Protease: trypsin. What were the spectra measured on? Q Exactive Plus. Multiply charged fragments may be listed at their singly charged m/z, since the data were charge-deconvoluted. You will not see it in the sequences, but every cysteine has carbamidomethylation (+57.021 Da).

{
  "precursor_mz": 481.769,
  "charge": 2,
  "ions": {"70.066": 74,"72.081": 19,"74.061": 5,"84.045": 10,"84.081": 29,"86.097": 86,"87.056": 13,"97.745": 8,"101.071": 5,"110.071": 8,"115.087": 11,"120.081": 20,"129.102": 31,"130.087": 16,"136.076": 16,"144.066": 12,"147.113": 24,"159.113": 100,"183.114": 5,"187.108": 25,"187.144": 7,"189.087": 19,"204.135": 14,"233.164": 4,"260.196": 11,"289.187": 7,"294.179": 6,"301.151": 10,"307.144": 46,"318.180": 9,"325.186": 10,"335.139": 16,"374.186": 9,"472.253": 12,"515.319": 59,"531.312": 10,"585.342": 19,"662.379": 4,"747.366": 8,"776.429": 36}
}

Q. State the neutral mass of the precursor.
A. M = (m/z − 1.00728) × 2 = 961.523 Da.

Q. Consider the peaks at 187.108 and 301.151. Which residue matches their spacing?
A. A difference of 114.043 is observed; it matches asparagine (N), residue mass 114.043.

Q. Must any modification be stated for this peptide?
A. No modification to report.

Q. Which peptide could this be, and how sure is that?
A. SVNFPGLTK, 95%

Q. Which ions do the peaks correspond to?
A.
a(2)	159.113
imm L/I	86.097
imm P	70.066
y(5)	515.319
y(7)	776.429
y(1)-H2O	129.102
imm K-NH3	84.081
b(2)	187.108
y(1)	147.113
imm F	120.081
imm V	72.081
y(1)-NH3	130.087
imm N	87.056
b(3)	301.151
imm T	74.061

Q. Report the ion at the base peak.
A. Ion: a(2). m/z: 159.113. Corresponds to the first 2 residues (SV), charge 1+, minus CO.

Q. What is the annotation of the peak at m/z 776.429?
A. At m/z 776.429: y(7), corresponding to the last 7 residues (NFPGLTK), charge 1+.

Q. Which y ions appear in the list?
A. y1, y5 and y7.

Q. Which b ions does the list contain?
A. b2 and b3.